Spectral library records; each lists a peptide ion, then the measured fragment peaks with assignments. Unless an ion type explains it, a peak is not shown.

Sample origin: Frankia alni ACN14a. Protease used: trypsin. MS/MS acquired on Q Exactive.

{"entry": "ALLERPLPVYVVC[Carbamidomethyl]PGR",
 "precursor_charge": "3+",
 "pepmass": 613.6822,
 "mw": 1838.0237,
 "ms2": [[136.076, 71, "Imm-Y"], [157.134, 31, "a2"], [169.134, 12, "internal-PV-CO"], [175.119, 14, "y1"], [185.129, 18, "b2"], [197.129, 10, "internal-PV"], [211.144, 6, "internal-PL"], [235.144, 16, "internal-VY-CO"], [263.140, 8, "internal-VY"], [312.166, 16, "y3-NH3"], [329.193, 40, "y3"], [445.775, 24, "b8^2"], [472.195, 6, "y4-NH3"], [489.224, 64, "y4"], [576.841, 6, "b10^2"], [583.358, 8, "b5"], [588.293, 100, "y5"], [687.361, 53, "y6"], [765.502, 13, "a7"], [771.417, 11, "y13^2"], [793.493, 53, "b7"], [827.959, 43, "y14^2"], [850.424, 66, "y7"], [949.497, 8, "y8"], [961.620, 26, "a9"], [989.615, 64, "b9"], [1046.540, 7, "y9"], [1124.688, 12, "a10"], [1152.679, 36, "b10"], [1223.752, 6, "a11"], [1251.742, 8, "b11"]]}
Estimated confidence: confident

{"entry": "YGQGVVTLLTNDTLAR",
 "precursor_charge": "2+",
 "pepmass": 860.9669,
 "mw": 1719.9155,
 "ms2": [[136.076, 41, "Imm-Y"], [175.119, 29, "y1"], [186.088, 12, "internal-GQ"], [201.123, 19, "internal-VT"], [221.092, 12, "b2"], [243.108, 9, "internal-GQG"], [285.156, 10, "internal-QGV"], [349.150, 19, "b3"], [406.170, 18, "b4"], [460.287, 24, "y4"], [477.246, 24, "a5"], [488.215, 12, "b5-NH3"], [505.243, 12, "b5"], [689.359, 13, "y6"], [790.406, 47, "y7"], [903.490, 60, "y8"], [1016.574, 36, "y9"], [1117.623, 94, "y10"], [1216.691, 100, "y11"], [1315.758, 12, "y12"], [1372.780, 30, "y13"]]}
Estimated confidence: confident

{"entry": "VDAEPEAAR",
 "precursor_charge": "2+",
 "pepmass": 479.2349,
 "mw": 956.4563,
 "ms2": [[70.066, 41, "Imm-P"], [72.082, 70, "Imm-V"], [112.087, 11, "Imm-R-NH3"], [159.076, 12, "internal-DA-CO"], [173.092, 30, "internal-AE-CO"], [175.119, 75, "y1"], [187.072, 13, "internal-DA"], [187.108, 27, "a2"], [201.087, 16, "internal-AE"], [215.103, 60, "b2"], [272.147, 20, "y5^2"], [286.140, 28, "b3"], [543.286, 100, "y5"], [672.335, 12, "y6"], [743.367, 27, "y7"], [858.394, 14, "y8"]]}
Estimated confidence: confident

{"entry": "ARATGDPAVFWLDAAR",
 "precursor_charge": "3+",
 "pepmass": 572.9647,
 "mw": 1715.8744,
 "ms2": [[120.081, 92, "Imm-F"], [159.092, 97, "Imm-W"], [175.119, 55, "y1"], [201.124, 21, "internal-LD-CO"], [229.117, 14, "internal-LD"], [317.193, 51, "y3"], [335.170, 25, "b7^2"], [357.192, 14, "y6-H2O^2"], [432.221, 55, "y4"], [545.305, 100, "y5"], [712.376, 25, "a8"], [731.383, 84, "y6"], [740.367, 98, "b8"], [811.444, 31, "a9"], [839.439, 55, "b9"], [878.453, 83, "y7"], [977.522, 16, "y8"], [986.508, 31, "b10"]]}
Estimated confidence: confident

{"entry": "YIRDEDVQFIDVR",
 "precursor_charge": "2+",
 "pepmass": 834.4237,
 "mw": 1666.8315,
 "ms2": [[136.076, 4, "Imm-Y"], [158.092, 2, "y1-NH3"], [175.119, 13, "y1"], [249.160, 6, "a2"], [257.160, 3, "y2-NH3"], [274.187, 100, "y2"], [372.187, 2, "y3-NH3"], [389.214, 3, "y3"], [433.257, 3, "b3"], [548.280, 3, "b4"], [649.359, 2, "y5"], [677.325, 3, "b5"], [696.347, 2, "y11^2"], [792.352, 19, "b6"], [825.416, 2, "parent-H2O^2"], [825.921, 5, "parent-NH3^2"], [876.494, 14, "y7"], [891.419, 2, "b7"], [991.517, 4, "y8"], [1019.479, 4, "b8"], [1120.568, 3, "y9"], [1166.551, 3, "b9"], [1235.584, 4, "y10"], [1279.645, 2, "b10"], [1374.671, 3, "y11-NH3"], [1394.658, 62, "b11"], [1493.730, 2, "b12"]]}
Estimated confidence: confident

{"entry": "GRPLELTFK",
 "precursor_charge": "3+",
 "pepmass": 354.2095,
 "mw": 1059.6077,
 "ms2": [[84.045, 25, "Imm-E-H2O"], [84.081, 19, "Imm-K-NH3"], [86.097, 100, "Imm-L/I"], [102.055, 49, "Imm-E"], [120.081, 36, "Imm-F"], [129.102, 35, "y1-H2O"], [130.086, 27, "y1-NH3"], [147.113, 62, "y1"], [197.103, 41, "b2-NH3"], [214.130, 37, "b2"], [277.158, 16, "b5^2"], [294.182, 49, "y2"], [311.183, 13, "b3"], [395.229, 51, "y3"], [424.267, 61, "b4"], [490.302, 10, "y4-H2O"], [508.313, 28, "y4"], [525.316, 21, "a5"], [553.310, 60, "b5"], [619.345, 13, "y5-H2O"]]}
Estimated confidence: confident